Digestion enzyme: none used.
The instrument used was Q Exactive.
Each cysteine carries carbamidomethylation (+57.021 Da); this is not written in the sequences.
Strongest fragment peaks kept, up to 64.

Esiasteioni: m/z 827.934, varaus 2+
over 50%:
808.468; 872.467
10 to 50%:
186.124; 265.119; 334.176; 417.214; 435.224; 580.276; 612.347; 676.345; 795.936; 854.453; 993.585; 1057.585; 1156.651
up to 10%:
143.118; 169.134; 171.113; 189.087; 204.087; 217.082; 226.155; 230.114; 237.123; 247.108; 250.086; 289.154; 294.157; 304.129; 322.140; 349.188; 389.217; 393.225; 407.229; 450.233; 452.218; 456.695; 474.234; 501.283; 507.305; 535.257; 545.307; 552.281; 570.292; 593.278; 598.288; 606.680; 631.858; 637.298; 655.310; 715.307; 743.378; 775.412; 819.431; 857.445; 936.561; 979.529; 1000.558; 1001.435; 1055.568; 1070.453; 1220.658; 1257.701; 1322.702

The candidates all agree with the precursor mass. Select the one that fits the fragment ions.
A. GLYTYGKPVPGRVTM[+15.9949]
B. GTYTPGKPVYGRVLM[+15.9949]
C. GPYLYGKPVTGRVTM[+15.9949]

Result: A, GLYTYGKPVPGRVTM[+15.9949].

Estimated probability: 95%
Close rivals: GLYTYGKPVP[+15.9949]GRVTM, probability 5%
Peak assignments (top candidate): 676.35 is y6; 775.41 is y7; 872.47 is y8; 1000.56 is y9; 1057.59 is y10; 1220.66 is y11; 171.11 is b2; 334.18 is b3; 435.22 is b4; 598.29 is b5; 655.31 is b6; 979.53 is b9; 612.35 is y6-CH4SO; 808.47 is y8-CH4SO; 854.45 is y8-H2O; 936.56 is y9-CH4SO; 993.59 is y10-CH4SO; 1156.65 is y11-CH4SO; 1257.70 is y12-CH4SO; 417.21 is b4-H2O; 580.28 is b5-H2O; 637.30 is b6-H2O; 143.12 is a2; 407.23 is a4; 570.29 is a5; 795.94 is prec-CH4SO++; 819.43 is prec-NH3++; 186.12 is GK internal; 226.16 is KP internal; 237.12 is YT-CO internal; 247.11 is YT-H2O internal; 265.12 is YT internal; 304.13 is TYG-H2O internal; 322.14 is TYG internal; 349.19 is YGK internal; 450.23 is TYGK internal; 507.31 is PVPGR internal